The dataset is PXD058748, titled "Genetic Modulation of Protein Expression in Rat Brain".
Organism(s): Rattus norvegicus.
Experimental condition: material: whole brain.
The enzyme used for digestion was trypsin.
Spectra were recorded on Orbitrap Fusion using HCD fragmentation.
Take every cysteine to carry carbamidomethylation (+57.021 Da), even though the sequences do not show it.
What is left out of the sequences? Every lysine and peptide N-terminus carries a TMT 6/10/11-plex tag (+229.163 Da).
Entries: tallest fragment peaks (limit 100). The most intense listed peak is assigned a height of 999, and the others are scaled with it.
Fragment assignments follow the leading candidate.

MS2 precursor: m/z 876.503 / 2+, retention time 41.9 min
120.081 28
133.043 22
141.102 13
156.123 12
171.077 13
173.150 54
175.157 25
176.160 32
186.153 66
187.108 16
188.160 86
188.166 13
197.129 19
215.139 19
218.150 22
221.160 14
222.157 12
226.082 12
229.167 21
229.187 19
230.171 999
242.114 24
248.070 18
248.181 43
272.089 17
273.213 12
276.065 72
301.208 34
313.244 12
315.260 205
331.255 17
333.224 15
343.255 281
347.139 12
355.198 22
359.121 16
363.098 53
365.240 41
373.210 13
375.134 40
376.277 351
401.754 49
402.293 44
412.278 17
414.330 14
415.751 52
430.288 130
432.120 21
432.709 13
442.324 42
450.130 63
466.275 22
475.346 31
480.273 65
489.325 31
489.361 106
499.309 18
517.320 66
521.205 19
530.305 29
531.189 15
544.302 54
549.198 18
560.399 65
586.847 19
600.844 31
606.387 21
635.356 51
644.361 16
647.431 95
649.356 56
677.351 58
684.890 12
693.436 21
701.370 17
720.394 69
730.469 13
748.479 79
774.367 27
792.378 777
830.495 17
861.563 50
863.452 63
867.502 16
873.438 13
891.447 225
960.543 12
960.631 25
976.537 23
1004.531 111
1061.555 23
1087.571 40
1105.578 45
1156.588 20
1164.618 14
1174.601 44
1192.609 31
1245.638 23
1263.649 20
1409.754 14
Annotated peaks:
376.277,y(1)
489.361,y(2)
560.399,y(3)
647.431,y(4)
748.479,y(5)
861.563,y(6)
960.631,y(7)
1409.754,y(11)
343.255,b(1)
430.288,b(2)
517.320,b(3)
677.351,b(4)
792.378,b(5)
891.447,b(6)
1004.531,b(7)
1105.578,b(8)
1192.609,b(9)
1263.649,b(10)
730.469,y(5)-H2O
412.278,b(2)-H2O
499.309,b(3)-H2O
774.367,b(5)-H2O
873.438,b(6)-H2O
1087.571,b(8)-H2O
1174.601,b(9)-H2O
1245.638,b(10)-H2O
315.260,a(1)
402.293,a(2)
489.325,a(3)
649.356,a(4)
863.452,a(6)
976.537,a(7)
1164.618,a(9)
867.502,precursor-H2O^2
197.129,internal LT-H2O
215.139,internal LT
248.070,internal SC
276.065,internal CD
363.098,internal SCD
373.210,internal LTSA
375.134,internal CDV
450.130,internal SSCD
133.043,immonium C(cam)
230.171,intact tag
Potential peptides:
1. LSSCDVLTSAIK - 99%
Chemical formula: C70[13C]8H136N16[15N]2O24S
Intensity explained: 75%
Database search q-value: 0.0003
Neutral mass: 1750.991 Da
Order not fixed by the main ion series: none